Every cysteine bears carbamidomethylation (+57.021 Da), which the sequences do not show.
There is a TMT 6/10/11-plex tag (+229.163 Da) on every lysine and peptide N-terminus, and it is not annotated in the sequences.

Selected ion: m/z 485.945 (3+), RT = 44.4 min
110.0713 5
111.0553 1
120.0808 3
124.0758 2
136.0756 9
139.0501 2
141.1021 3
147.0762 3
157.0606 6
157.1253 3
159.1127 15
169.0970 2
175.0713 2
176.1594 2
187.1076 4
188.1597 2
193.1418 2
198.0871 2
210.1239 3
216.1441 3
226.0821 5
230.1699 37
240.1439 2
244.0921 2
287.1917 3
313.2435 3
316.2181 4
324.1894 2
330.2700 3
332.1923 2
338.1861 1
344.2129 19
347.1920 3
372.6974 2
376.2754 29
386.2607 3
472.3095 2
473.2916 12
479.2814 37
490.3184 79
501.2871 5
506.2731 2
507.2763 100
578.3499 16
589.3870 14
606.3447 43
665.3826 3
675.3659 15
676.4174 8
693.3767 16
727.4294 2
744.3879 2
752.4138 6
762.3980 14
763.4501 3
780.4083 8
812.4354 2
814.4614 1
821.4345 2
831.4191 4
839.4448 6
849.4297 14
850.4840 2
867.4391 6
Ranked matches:
1) GGYVSSSVNK (high, 99%)
Modifications: only the fixed ones
Calculated mass: 1454.8135 Da
Bond coverage: 9 of 9
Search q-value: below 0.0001
From protein: Coronin (coro, A0A0B4KEJ7)
Order not shown by the fragments: none
Peak annotations:
110.0713 5 ?
111.0553 1 ?
120.0808 3 ?
124.0758 2 ?
136.0756 9 imm(Y)
139.0501 2 ?
141.1021 3 ?
147.0762 3 int(SS-CO)
157.0606 6 int(SS-H2O)
157.1253 3 ?
159.1127 15 int(VS-CO)
169.0970 2 int(VS-H2O)
175.0713 2 int(SS)
176.1594 2 ?
187.1076 4 int(VS)
188.1597 2 ?
193.1418 2 ?
198.0871 2 ?
210.1239 3 ?
216.1441 3 ?
226.0821 5 ?
230.1699 37 tag ion
240.1439 2 ?
244.0921 2 ?
287.1917 3 b1
313.2435 3 ?
316.2181 4 a2
324.1894 2 ?
330.2700 3 ?
332.1923 2 ?
338.1861 1 ?
344.2129 19 b2
347.1920 3 ?
372.6974 2 ?
376.2754 29 y1
386.2607 3 ?
472.3095 2 y2-H2O
473.2916 12 y2-NH3
479.2814 37 a3
490.3184 79 y2
501.2871 5 ?
506.2731 2 ?
507.2763 100 b3
578.3499 16 a4
589.3870 14 y3
606.3447 43 b4
665.3826 3 a5
675.3659 15 b5-H2O
676.4174 8 y4
693.3767 16 b5
727.4294 2 ?
744.3879 2 ?
752.4138 6 a6
762.3980 14 b6-H2O
763.4501 3 y5
780.4083 8 b6
812.4354 2 ?
814.4614 1 ?
821.4345 2 ?
831.4191 4 ?
839.4448 6 a7
849.4297 14 b7-H2O
850.4840 2 y6
867.4391 6 b7

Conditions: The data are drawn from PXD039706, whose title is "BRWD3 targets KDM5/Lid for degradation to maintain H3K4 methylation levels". Taxonomy: Drosophila melanogaster. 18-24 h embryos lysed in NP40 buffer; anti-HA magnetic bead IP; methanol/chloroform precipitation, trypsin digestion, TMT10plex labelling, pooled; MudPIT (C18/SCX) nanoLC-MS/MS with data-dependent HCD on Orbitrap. The sample: material: embryos; time: 18-24 h after egg laying; extract: anti-HA immunoprecipitation; mixed conditions: BRWD3-HA IP and Oregon-R control IP, 3 replicates each. Digest: trypsin. Instrument: Orbitrap Fusion (fragmentation by HCD).